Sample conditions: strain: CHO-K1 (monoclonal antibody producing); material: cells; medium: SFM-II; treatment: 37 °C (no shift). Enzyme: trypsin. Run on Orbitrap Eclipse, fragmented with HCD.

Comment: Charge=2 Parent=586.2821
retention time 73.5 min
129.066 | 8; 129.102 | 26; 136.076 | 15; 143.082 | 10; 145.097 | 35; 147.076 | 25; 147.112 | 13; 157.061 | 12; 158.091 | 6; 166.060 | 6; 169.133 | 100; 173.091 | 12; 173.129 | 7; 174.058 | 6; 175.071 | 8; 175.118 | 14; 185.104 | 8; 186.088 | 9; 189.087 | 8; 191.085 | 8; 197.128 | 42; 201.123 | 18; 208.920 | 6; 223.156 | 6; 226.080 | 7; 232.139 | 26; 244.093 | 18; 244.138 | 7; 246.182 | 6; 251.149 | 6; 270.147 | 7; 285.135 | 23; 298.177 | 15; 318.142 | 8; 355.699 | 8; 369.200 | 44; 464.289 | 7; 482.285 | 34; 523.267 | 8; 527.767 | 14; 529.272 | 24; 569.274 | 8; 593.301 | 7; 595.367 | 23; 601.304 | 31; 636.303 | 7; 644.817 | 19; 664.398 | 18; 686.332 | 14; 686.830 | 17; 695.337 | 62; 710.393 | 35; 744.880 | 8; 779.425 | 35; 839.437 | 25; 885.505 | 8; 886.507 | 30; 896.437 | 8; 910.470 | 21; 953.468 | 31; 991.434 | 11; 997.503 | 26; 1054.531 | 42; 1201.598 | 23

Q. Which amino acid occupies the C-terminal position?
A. Lysine (K)

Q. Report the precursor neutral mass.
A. That works out to 1170.550 Da: (m/z − 1.00728) × 2.

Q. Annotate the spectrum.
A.
mz,ion
147.11,y(1)
246.18,y(2)
464.29,y(4)
664.40,y(6)
779.43,y(7)
910.47,y(8)
997.50,y(9)
175.07,b(2)
129.10,y(1)-H2O
157.06,b(2)-H2O
244.09,b(3)-H2O
147.08,a(2)

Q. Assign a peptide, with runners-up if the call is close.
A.
  SSSMDSLAFVK (0.99)
Looks chimeric with: ATPVTSFTNEDLLHGR [z=3] - b(2) 173.09, y(1) 175.12, y(2) 232.14, y(3) 369.20, y(4) 482.29, y(5) 595.37, y(6) 710.39, y(7) 839.44, y(9) 1054.53, y(10) 1201.60